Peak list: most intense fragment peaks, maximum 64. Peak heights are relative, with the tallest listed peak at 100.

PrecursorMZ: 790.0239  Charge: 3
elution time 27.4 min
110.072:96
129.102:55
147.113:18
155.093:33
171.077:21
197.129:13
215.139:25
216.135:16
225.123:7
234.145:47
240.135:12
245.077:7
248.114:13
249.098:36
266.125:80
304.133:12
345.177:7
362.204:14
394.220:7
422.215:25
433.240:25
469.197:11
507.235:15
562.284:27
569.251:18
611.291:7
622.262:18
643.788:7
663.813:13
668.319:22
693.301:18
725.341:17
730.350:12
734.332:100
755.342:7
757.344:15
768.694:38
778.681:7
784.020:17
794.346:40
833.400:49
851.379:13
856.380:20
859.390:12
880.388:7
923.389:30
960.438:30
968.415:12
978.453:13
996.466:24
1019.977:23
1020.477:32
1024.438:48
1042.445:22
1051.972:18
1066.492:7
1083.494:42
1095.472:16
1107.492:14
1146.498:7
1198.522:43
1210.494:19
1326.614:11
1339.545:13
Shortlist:
- HQGVM[+15.9949]VGMGQ[+0.9840]KDSYVGDEAQSK 98%
Modified residues: oxidation on M5 and deamidation on Q10
Molecular formula: C97H154N28O37S2
Explained intensity: 72%
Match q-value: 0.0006
Order not shown by the fragments: H1-Q2, G3-V4, G9-Q10, G16-D17
Peak labels:
| m/z | ion |
|---|---|
| 147.113 | y1 |
| 234.145 | y2 |
| 362.204 | y3 |
| 433.240 | y4 |
| 562.284 | y5 |
| 734.332 | y7 |
| 833.400 | y8 |
| 996.466 | y9 |
| 1083.494 | y10 |
| 1198.522 | y11 |
| 1326.614 | y12 |
| 663.813 | y12^2 |
| 1051.972 | y20^2 |
| 266.125 | b2 |
| 422.215 | b4 |
| 569.251 | b5 |
| 668.319 | b6 |
| 725.341 | b7 |
| 856.380 | b8 |
| 1042.445 | b10 |
| 968.415 | b18^2 |
| 129.102 | y1-18 |
| 216.135 | y2-18 |
| 345.177 | y3-17 |
| 978.453 | y9-18 |
| 1019.977 | y20-64^2 |
| 1107.492 | y21-17^2 |
| 248.114 | b2-18 |
| 249.098 | b2-17 |
| 1024.438 | b10-18 |
| 394.220 | a4 |
| 768.694 | precursor-64^3 |
| 784.020 | precursor-18^3 |
| 245.077 | internal DE |
| 304.133 | internal GVM[+15.9949] |
| 110.072 | H immonium |
| 1020.477 | y20-64^2 iso1 |

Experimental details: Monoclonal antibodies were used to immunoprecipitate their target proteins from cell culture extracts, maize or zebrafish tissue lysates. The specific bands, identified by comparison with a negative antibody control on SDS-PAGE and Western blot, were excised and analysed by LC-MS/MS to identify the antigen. Sample conditions: material: SDS-PAGE gel band of immunoprecipitate; treatment: immunoprecipitation with monoclonal antibody; extract: antibody pull-down, in-gel digest. Enzyme used for proteolysis: trypsin. For these spectra the fragmentation method was HCD.